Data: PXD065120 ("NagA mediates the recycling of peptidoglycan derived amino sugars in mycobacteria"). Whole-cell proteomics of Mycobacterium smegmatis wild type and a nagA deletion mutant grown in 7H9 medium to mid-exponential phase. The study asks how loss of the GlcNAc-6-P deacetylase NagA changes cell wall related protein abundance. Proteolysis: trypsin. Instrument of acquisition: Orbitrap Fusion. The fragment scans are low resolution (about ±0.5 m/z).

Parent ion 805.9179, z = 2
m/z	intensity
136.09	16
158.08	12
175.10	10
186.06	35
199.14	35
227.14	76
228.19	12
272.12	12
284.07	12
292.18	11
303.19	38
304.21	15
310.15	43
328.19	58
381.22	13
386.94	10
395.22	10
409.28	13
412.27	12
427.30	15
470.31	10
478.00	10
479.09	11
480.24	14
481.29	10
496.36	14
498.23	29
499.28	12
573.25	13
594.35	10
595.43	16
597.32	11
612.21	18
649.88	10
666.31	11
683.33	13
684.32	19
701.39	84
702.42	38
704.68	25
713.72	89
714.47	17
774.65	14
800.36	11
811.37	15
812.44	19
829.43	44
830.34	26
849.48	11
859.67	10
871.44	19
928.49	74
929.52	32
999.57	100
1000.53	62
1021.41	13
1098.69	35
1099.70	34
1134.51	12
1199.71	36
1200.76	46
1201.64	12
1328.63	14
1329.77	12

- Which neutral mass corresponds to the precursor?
  Using (m/z − 1.00728) × 2, the mass is 1609.821 Da.

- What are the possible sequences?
  ANPETVAVQPWDRK - almost certain, 99%

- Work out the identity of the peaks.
  158.08 [a2]; 186.06 [b2]; 303.19 [y2]; 395.22 [b4-NH3]; 412.27 [b4]; 594.35 [b6-H2O]; 612.21 [b6]; 666.31 [b7-NH3]; 683.33 [b7]; 684.32 [y5-NH3]; 701.39 [y5]; 702.42 [y5 13C]; 713.72 [y12++]; 811.37 [y6-H2O]; 812.44 [y6-NH3]; 829.43 [y6]; 830.34 [y6 13C]; 928.49 [y7]; 929.52 [y7 13C]; 999.57 [y8]; 1000.53 [y8 13C]; 1098.69 [y9]; 1199.71 [y10]; 1328.63 [y11]; 1329.77 [y11 13C]